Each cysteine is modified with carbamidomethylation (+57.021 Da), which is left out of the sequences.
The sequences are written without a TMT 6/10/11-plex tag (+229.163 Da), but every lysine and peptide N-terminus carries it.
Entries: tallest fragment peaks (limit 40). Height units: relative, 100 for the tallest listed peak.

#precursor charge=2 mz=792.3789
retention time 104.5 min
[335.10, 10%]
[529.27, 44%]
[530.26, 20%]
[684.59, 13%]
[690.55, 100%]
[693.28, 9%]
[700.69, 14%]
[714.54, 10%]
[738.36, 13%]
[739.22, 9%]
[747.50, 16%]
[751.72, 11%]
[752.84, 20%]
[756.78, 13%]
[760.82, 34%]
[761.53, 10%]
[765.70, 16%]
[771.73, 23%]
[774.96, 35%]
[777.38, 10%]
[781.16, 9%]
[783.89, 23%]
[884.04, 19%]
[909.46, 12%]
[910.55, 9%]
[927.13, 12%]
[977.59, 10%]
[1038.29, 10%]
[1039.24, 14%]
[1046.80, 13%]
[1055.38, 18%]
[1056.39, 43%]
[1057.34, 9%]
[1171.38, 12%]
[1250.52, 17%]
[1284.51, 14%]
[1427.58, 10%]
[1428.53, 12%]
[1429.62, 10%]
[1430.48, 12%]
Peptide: ALDQGFQMECR (90%)
PTMs: only the fixed ones
Elemental formula: C63[13C]4H107N18[15N]O21S2
Theoretical neutral mass: 1582.7435 Da
Mass error: -0.2 ppm
Intensity explained: 17%
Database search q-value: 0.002
Source protein: Retinal guanylyl cyclase 1 (Gucy2e, P52785)
Position in protein: 1033-1043
Organism: Mus musculus
Fragment matches: [(335.10, "y2"), (529.27, "b3"), (530.26, "b3 M+1"), (714.54, "b5"), (927.13, "y7"), (1038.29, "y8-NH3"), (1055.38, "y8")]

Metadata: Sample origin: Mus musculus. The proteins had been digested by trypsin. Acquired on Orbitrap Fusion Lumos with CID. Fragment tolerance: 0.5 m/z.